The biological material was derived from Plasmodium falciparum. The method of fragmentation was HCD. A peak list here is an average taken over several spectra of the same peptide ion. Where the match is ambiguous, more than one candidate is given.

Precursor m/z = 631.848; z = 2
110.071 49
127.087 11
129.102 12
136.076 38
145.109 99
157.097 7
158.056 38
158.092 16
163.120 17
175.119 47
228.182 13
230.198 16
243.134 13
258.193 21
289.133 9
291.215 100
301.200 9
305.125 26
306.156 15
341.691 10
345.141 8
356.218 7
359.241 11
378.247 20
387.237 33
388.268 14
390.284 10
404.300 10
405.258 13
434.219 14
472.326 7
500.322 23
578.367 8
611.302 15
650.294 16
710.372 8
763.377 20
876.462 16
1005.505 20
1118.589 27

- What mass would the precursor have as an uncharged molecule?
  That works out to 1261.681 Da: (m/z − 1.00728) × 2.

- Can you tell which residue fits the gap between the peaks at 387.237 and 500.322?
  Subtraction gives 113.085, which matches the residue mass of leucine or isoleucine (L/I) (113.084).

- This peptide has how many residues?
  Residue count: 9.

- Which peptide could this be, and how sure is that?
  - (itraq4)-LEIISEQMR [0.99]

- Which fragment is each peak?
  intact tag = 145.109; y1-NH3 = 158.092; y1 = 175.119; a1 = 230.198; b1 = 258.193; y2-NH3 = 289.133; y2 = 306.156; internal SEQ = 345.141; internal EII = 356.218; a2 = 359.241; b2 = 387.237; y3 = 434.219; a3 = 472.326; b3 = 500.322; y5 = 650.294; y6 = 763.377; y7 = 876.462; y8 = 1005.505

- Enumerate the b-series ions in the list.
  b1, b2 and b3.

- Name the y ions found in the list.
  y1, y2, y3, y5, y6, y7 and y8.

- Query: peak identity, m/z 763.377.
  m/z 763.377 is labelled y6, which refers to the last 6 residues (ISEQMR), charge 1+.